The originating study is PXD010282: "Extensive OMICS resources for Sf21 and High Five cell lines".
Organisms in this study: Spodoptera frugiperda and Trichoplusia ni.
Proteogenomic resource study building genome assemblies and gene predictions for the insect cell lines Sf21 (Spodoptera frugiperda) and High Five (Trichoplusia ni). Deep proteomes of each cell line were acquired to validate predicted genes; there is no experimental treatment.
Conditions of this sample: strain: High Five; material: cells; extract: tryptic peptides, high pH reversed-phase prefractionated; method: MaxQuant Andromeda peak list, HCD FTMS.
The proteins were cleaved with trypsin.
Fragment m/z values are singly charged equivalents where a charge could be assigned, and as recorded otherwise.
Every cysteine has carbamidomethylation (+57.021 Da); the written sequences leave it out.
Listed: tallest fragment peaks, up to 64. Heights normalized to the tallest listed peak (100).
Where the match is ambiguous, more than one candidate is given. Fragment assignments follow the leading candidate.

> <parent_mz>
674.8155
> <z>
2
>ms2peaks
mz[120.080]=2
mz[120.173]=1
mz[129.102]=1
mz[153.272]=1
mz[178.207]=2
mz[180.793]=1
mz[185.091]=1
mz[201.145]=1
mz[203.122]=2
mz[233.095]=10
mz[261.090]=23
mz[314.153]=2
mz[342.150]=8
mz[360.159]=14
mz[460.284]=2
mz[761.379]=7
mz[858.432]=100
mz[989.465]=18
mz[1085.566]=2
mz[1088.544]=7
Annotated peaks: {"460.284": "y(4)", "761.379": "y(7)", "858.432": "y(8)", "989.465": "y(9)", "1088.544": "y(10)", "261.090": "b(2)", "360.159": "b(3)", "342.150": "b(3)-H2O", "233.095": "a(2)"}
Peptide: EMVMPGEDATLR
Posterior probability: 0.90
Other contenders: n/a
Molecular formula: C55H93N15O20S2
Calculated monoisotopic mass: 1347.6163 Da
Precursor error: +0.1 ppm
Intensity explained: 92%
Backbone bonds with an ion: 5 of 11
Protein: Elongation factor Tu (LOC113491704, A0A7E5V8K9)
Organism: Trichoplusia ni
Measured neutral mass: 1347.616 Da
Residues the ladder does not order: E1-M2, G6-D8, A9-R12